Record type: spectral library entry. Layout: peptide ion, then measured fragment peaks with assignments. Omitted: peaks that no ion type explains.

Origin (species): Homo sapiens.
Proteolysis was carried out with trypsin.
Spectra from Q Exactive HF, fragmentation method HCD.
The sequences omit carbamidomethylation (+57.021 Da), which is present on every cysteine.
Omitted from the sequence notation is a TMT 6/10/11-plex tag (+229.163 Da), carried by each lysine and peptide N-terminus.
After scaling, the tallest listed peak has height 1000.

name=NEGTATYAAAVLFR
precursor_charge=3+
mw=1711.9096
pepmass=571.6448
#Product m/z	norm. int.	assignment
136.0758	1000	immonium Y
175.1190	488	y1
785.3993	459	b6-H2O
631.3251	381	b4
676.4140	377	y6
747.4510	294	y7
702.3620	282	b5
120.0810	271	immonium F
435.2714	238	y3
530.2773	223	b3
803.4098	207	b6
605.3771	207	y5
305.1606	173	y2-NH3
534.3401	167	y4
613.3149	166	b4-H2O
473.2559	155	b2
230.1701	148	cleaved tag
603.3299	133	a4
158.0925	132	y1-NH3
344.2131	127	b1
418.2453	116	y3-NH3
233.1649	108	int(LF-CO)
674.3680	107	a5
242.1499	101	int(AAV)
322.1875	94	y2
910.5151	89	y8
115.0869	88	int(AA-CO)
207.1130	80	int(YA-CO)
214.1186	78	int(AAA)
261.1600	71	int(LF)
143.0816	70	int(AA)
684.3513	56	b5-H2O
235.1078	56	int(YA)
$$$$
Confidence in the match: high

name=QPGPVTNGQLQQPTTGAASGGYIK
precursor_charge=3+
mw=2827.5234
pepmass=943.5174
#Product m/z	norm. int.	assignment
358.2285	1000	b1
376.2757	667	y1
708.4240	625	b5
853.4978	438	y6
230.1703	412	cleaved tag
766.4662	360	y5
512.3030	350	b3
489.3598	328	y2
924.5353	308	y7
1351.7424	300	y12
1108.5951	281	b9
330.2336	235	a1
1052.5941	234	y9
680.4294	217	a5
809.4717	199	b6
242.1499	144	int(QL)
273.1192	141	int(TNG)
709.4431	134	y4
923.5148	134	b7
980.5365	118	b8
652.4231	116	y3
181.0971	112	int(PT-H2O)
1221.6801	110	b10
1153.6418	109	y10
995.5725	105	y8
351.2025	83	int(PGPV)
216.0980	81	int(TN)
257.1243	78	int(QQ)
300.1302	78	int(NGQ)
186.0873	77	int(GQ)
1349.7380	77	b11
1091.5685	70	b9-NH3
171.1129	69	int(PT-CO)
1080.5997	67	a9
199.1077	65	int(PT)
230.1136	58	int(TGA)
401.1778	57	int(TNGQ)
136.0757	56	immonium Y
566.2933	55	int(PGPVTN)
172.0717	53	int(NG)
$$$$
Confidence in the match: high

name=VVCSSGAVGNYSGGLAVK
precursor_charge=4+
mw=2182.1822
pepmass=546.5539
#Product m/z	norm. int.	assignment
376.2757	1000	y1
230.1704	571	cleaved tag
475.3443	571	y2
428.3072	347	b2
136.0758	343	immonium Y
890.4606	329	b7
819.4233	319	b6
329.2386	301	b1
588.3381	180	b3
143.1180	136	int(AV-CO)
675.3699	110	b4
862.4659	103	a7
301.2437	98	a1
133.0431	94	immonium C(cam)
773.5079	92	y6
762.4016	79	b5
860.5404	70	y7
989.5290	67	b8
185.1274	65	int(LA)
171.1129	54	int(AV)
172.0717	54	int(GN)
157.0973	48	int(VG)
271.1402	45	int(VGN)
801.4128	42	b6-H2O
1046.5505	41	b9
659.4658	40	y4
657.3561	38	b4-H2O
$$$$
Confidence in the match: high

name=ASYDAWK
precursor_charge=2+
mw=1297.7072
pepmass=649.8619
#Product m/z	norm. int.	assignment
230.1704	1000	cleaved tag
666.3298	783	b4
376.2757	319	y1
633.3923	311	y3
301.2071	201	b1
273.2123	172	a1
737.3668	170	b5
562.3553	163	y2
388.2393	141	b2
998.5158	100	y6
523.3078	82	a3
748.4193	81	y4
159.0917	78	immonium W
895.4511	77	a6
360.2441	72	a2
136.0758	72	immonium Y
551.3034	68	b3
923.4465	63	b6
911.4847	47	y5
709.3732	44	a5
366.1298	39	int(SYD)
370.2290	24	b2-H2O
437.1671	23	int(SYDA)
$$$$
Confidence in the match: high